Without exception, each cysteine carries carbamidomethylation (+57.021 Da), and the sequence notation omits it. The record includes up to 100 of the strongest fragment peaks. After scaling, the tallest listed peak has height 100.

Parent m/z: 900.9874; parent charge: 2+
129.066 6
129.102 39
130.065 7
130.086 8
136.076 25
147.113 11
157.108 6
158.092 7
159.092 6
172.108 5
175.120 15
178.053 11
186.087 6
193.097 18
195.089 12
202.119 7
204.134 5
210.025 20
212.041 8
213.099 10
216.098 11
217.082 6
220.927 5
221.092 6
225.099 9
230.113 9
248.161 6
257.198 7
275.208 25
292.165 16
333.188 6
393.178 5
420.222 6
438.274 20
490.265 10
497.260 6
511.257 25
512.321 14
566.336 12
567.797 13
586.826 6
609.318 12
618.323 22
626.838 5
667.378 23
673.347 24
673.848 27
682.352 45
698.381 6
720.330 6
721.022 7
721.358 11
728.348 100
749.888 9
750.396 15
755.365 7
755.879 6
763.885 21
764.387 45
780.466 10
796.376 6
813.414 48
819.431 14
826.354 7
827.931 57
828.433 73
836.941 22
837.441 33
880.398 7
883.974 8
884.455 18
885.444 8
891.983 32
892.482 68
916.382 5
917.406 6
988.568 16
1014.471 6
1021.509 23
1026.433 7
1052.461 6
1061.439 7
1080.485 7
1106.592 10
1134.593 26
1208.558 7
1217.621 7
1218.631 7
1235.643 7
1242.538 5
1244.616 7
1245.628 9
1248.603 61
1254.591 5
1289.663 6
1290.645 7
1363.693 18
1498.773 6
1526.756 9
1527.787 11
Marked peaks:
129.102 → y1-H2O
130.086 → y1-NH3
136.076 → imm Y
147.113 → y1
202.119 → int. TQ-CO
230.113 → int. TQ
257.198 → y2-H2O
275.208 → y2
292.165 → int. YK
393.178 → int. TQY
420.222 → int. QYK
438.274 → y3
511.257 → b9^2
512.321 → b4
566.336 → y4
567.797 → b10^2
609.318 → b11-H2O^2
618.323 → b11^2
667.378 → y5
673.347 → b12-H2O^2
673.848 → b12-NH3^2
682.352 → b12^2
698.381 → b6
755.365 → b13-NH3^2
763.885 → b13^2
780.466 → y6
796.376 → b7-NH3
813.414 → b7
819.431 → b14-NH3^2
827.931 → b14^2
828.433 → b14^2+i
884.455 → b8
891.983 → precursor-H2O^2
892.482 → precursor-NH3^2
988.568 → y8
1021.509 → b9
1106.592 → a10
1134.593 → b10
1217.621 → b11-H2O
1218.631 → b11-NH3
1235.643 → b11
1289.663 → y11
1363.693 → b12
1498.773 → a13
1526.756 → b13
Candidates:
- RLLEGEDAHLTQYKK (99%)
Mods: none | Chemical formula: C79H129N23O25 | Theoretical neutral mass: 1799.9530 Da | Bond coverage: 10 of 14 | Protein's organism: Homo sapiens | Observed mass: 1799.960 Da

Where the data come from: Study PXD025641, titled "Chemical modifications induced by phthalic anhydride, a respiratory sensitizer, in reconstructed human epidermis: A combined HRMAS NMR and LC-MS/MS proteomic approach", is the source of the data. Organism of origin: Homo sapiens. Experimental condition: material: reconstructed human epidermis. Digestion was done with trypsin. Analysis was carried out on Q Exactive HF.